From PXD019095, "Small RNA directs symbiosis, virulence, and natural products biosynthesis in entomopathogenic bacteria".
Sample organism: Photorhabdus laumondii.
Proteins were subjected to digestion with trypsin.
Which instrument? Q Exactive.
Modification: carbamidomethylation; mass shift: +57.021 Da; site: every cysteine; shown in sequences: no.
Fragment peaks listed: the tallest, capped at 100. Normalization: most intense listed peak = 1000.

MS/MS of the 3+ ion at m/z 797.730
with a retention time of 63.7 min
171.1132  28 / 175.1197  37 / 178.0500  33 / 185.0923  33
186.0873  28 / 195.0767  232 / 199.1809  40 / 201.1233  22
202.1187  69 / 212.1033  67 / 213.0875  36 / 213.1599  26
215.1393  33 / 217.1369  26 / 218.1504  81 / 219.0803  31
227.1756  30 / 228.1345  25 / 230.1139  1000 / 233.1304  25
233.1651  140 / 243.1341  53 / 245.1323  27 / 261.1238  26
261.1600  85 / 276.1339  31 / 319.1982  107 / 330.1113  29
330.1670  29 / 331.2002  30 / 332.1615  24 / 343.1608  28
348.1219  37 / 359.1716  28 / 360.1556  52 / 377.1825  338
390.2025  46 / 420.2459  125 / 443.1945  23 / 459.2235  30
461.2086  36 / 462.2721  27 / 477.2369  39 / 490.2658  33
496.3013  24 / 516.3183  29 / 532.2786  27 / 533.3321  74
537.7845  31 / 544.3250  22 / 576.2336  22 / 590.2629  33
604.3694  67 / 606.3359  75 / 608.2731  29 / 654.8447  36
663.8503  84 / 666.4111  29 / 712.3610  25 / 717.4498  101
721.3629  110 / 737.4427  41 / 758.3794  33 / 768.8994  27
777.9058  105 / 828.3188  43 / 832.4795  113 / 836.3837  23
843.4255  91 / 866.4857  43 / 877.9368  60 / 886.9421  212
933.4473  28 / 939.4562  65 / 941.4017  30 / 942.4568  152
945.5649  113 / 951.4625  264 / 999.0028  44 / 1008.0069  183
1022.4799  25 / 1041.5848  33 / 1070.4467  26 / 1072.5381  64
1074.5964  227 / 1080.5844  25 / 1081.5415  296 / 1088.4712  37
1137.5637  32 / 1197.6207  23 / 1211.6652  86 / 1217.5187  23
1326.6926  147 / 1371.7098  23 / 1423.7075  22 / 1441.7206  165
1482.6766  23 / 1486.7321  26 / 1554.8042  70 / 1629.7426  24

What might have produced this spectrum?
TQFIESMLDN(deam)HEIDLALTTAK [99%]

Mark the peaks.
201.1233 → y2-NH3
202.1187 → a2
212.1033 → b2-H2O
213.0875 → b2-NH3
215.1393 → int. LT
217.1369 → int. ML-CO
218.1504 → y2
219.0803 → int. SM
230.1139 → b2
233.1651 → int. FI-CO
243.1341 → int. IE
245.1323 → int. ML
261.1600 → int. FI
276.1339 → int. QF
319.1982 → y3
330.1113 → int. ESM-H2O
330.1670 → int. IES
332.1615 → int. SML
348.1219 → int. ESM
359.1716 → b3-H2O
360.1556 → b3-NH3
377.1825 → b3
390.2025 → int. FIE
420.2459 → y4
461.2086 → int. IESM
462.2721 → a4
477.2369 → int. FIES
490.2658 → b4
533.3321 → y5
604.3694 → y6
606.3359 → y11++
654.8447 → y12-H2O++
663.8503 → y12++
712.3610 → y13-H2O++
717.4498 → y7
721.3629 → y13++
768.8994 → y14-H2O++
777.9058 → y14++
832.4795 → y8
843.4255 → y15++
877.9368 → y16-H2O++
886.9421 → y16++
933.4473 → b8-NH3
942.4568 → y17-H2O++
945.5649 → y9
951.4625 → y17++
999.0028 → y18-H2O++
1008.0069 → y18++
1072.5381 → y19-H2O++
1074.5964 → y10
1081.5415 → y19++
1211.6652 → y11
1326.6926 → y12
1423.7075 → y13-H2O
1441.7206 → y13
1554.8042 → y14

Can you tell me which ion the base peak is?
The peak at m/z 230.1139 is the ion b2, which here means the first 2 residues (TQ), charge 1+.

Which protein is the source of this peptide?
Transcriptional regulator LrhA (lrhA, A0A6L9JNX2), residues 137 to 157.